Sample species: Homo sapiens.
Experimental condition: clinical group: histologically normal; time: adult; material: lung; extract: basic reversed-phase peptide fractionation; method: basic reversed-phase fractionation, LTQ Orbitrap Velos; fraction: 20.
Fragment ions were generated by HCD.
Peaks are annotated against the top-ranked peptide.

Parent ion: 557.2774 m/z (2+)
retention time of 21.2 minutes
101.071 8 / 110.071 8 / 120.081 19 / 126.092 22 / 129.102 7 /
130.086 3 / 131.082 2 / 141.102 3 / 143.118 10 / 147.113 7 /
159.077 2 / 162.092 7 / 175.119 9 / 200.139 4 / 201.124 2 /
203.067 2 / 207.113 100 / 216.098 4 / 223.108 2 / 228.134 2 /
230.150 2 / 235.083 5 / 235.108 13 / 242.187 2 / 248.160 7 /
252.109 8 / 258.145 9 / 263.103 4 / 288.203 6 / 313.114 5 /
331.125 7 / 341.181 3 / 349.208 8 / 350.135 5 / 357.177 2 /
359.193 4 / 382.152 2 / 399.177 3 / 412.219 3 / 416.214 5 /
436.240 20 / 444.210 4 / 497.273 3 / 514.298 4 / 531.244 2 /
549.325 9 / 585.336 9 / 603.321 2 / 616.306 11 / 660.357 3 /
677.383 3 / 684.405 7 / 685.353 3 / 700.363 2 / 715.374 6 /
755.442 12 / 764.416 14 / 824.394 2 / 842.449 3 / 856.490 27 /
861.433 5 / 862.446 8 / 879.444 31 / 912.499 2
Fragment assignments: imm(Q) = 101.071, imm(F) = 120.081, y1-H2O = 129.102, y1-NH3 = 130.086, y1 = 147.113, int IS = 201.124, int DS = 203.067, a2 = 207.113, int SQ = 216.098, y2-H2O = 230.150, b2 = 235.108, y2 = 248.160, int FD = 263.103, int DSQ-H2O = 313.114, int DSQ = 331.125, y3 = 349.208, b3 = 350.135, int SQIS = 416.214, y4 = 436.240, int DSQI = 444.210, y5 = 549.325, y6-NH3 = 660.357, y6 = 677.383, y7 = 764.416, y8-H2O = 861.433, y8 = 879.444
Potential peptides:
1) SFDSQISTTK - 0.99
Chemical formula: C47H76N12O19 | Organism: Homo sapiens | Measured neutral mass: 1112.540 Da | Residues whose order the peaks leave open: S1-F2